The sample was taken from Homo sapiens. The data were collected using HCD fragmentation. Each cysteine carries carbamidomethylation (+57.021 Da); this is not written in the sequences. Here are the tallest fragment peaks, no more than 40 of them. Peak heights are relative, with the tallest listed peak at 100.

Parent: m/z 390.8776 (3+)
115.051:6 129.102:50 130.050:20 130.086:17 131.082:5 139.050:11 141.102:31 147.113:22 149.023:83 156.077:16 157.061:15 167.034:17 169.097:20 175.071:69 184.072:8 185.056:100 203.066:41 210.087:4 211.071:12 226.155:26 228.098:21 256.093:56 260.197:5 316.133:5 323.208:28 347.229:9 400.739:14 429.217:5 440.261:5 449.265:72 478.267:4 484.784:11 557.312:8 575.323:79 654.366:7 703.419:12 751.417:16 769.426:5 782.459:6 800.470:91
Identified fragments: 147.113 = y1 +K, 260.197 = y2 +L, 347.229 = y3 +S, 478.267 = y4 +M, 575.323 = y5 +P, 703.419 = y6 +K, 800.470 = y7 +P, 400.739 = y7++, 449.265 = y8++ +P, 484.784 = y9++ +A, 203.066 = b2 +N(+0.98)S, 129.102 = y1-H2O, 130.086 = y1-NH3, 557.312 = y5-H2O, 782.459 = y7-H2O, 440.261 = y8-H2O++, 185.056 = b2-H2O, 256.093 = b3-H2O, 175.071 = a2, 141.102 = int. AP-CO, 169.097 = int. AP, 226.155 = int. PK, 316.133 = int. PMS, 323.208 = int. PPK, 429.217 = int. PMSL, 654.366 = int. PKPMSL
Likeliest peptide: N(+0.98)SAPPKPMSLK
Assignment confidence: very strong, 99%
Mods: deamidation on N1
Precursor error: -0.4 ppm
Matched intensity: 77%
Bonds covered: 9 of 10
Taxon: Homo sapiens